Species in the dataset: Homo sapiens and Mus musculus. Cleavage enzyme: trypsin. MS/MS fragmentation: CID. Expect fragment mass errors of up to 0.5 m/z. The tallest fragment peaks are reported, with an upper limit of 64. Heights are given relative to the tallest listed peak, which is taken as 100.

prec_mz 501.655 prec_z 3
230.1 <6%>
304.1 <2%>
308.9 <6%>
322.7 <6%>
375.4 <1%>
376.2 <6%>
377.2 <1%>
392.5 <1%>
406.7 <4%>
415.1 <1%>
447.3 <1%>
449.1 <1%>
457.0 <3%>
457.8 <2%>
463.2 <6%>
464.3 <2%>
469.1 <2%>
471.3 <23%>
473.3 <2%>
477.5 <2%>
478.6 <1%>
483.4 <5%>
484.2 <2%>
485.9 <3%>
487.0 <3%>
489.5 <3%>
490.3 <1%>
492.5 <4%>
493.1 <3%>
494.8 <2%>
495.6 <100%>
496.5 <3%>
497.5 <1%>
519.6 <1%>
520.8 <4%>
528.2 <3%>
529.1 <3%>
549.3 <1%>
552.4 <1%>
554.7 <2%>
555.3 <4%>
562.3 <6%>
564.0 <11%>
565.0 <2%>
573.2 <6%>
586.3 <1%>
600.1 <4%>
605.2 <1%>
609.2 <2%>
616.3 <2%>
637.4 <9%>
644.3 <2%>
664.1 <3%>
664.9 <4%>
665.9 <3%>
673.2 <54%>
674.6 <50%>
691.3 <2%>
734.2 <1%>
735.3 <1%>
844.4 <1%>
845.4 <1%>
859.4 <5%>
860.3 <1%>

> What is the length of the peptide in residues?
8 residues.

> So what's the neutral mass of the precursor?
By the relation M = (m/z − 1.00728) × 3, M is 1501.943 Da.

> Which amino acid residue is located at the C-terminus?
K (lysine).

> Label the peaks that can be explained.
[(376.2, "y1 +K(tmt)"), (463.2, "y2 +S"), (562.3, "y3 +V"), (691.3, "y4 +E"), (859.4, "y6 +PA"), (471.3, "b5(2+)"), (520.8, "b6(2+) +V"), (564.0, "b7(2+) +S"), (495.6, "precursor-H2O(3+)"), (377.2, "y1 13C"), (464.3, "y2 13C"), (860.3, "y6 13C")]

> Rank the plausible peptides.
(tmt)-GK(tmt)PAEVSK(tmt)
Confidence: 0.98

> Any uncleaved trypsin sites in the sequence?
No missed sites.

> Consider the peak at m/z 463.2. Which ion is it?
The signal at m/z 463.2 corresponds to y2, namely the last 2 residues (SK), charge 1+.